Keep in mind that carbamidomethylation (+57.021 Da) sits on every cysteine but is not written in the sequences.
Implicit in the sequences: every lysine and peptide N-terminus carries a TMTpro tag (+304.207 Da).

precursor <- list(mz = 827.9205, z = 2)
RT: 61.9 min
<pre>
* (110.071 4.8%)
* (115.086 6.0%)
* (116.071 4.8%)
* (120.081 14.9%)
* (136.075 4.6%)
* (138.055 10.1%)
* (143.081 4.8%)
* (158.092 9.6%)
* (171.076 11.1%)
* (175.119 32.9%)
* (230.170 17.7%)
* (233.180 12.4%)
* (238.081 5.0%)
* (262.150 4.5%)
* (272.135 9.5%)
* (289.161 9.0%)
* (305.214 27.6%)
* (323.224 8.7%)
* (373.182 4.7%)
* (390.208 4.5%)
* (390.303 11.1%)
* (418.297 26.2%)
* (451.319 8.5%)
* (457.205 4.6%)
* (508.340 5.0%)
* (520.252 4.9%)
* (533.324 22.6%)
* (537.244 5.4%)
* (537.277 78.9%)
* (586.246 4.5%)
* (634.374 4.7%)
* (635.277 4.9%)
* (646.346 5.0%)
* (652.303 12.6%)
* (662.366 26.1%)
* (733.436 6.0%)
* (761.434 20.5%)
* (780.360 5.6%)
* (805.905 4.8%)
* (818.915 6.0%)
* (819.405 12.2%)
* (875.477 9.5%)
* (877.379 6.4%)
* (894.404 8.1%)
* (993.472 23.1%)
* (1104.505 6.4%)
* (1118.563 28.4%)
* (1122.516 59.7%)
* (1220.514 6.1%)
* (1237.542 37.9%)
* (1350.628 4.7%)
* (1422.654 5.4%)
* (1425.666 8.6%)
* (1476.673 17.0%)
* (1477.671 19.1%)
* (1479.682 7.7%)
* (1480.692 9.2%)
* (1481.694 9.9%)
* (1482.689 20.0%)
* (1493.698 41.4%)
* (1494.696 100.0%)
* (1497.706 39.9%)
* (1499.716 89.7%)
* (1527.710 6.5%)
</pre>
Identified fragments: 120.08: imm F; 158.09: y1-NH3; 175.12: y1; 272.14: y2-NH3; 289.16: y2; 305.21: intact tag; 373.18: y3-NH3; 390.21: y3; 390.30: a1; 418.30: b1; 457.21: VNQD internal; 520.25: y4-NH3; 533.32: b2; 537.28: y4; 634.37: a3; 635.28: y5-NH3; 652.30: y5; 662.37: b3; 733.44: a4; 761.43: b4; 780.36: y6; 818.92: precursor-H2O++; 819.41: precursor-NH3++; 875.48: b5; 877.38: y7-NH3; 894.40: y7; 993.47: y8; 1104.51: y9-H2O; 1118.56: b7; 1122.52: y9; 1220.51: y10-NH3; 1237.54: y10
Ranked matches:
* IDEVNQDFTNR - 0.99
Mods: only the fixed ones; Formula: C64[13C]7H112N18[15N]2O25; Calculated mass: 1653.8283 Da; Matched intensity: 52%; Source protein: Fibrinogen alpha chain (FGA, P02671); Residues: 74-84; Organism: Homo sapiens; Peptide ends: one end was not made by the enzyme

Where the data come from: The sample was prepared from Homo sapiens. Protease used: trypsin. Tandem mass spectra were obtained on Orbitrap Exploris 480 by means of HCD fragmentation.